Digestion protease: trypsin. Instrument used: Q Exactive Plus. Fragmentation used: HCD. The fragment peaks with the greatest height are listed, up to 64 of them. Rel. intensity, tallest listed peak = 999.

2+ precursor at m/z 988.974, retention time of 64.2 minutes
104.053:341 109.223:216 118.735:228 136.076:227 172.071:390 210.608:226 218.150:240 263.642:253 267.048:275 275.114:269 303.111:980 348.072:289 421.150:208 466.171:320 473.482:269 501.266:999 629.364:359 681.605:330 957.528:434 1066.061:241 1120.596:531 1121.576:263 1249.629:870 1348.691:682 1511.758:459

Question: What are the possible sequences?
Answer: NGMYYVEYTVQKPGEAK - 99%

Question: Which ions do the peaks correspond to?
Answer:
mz,ion
104.053,Imm-M
136.076,Imm-Y
172.071,b2
218.150,y2
275.114,a3
303.111,b3
466.171,b4
501.266,y5
629.364,y6
957.528,y9
1120.596,y10
1249.629,y11
1348.691,y12
1511.758,y13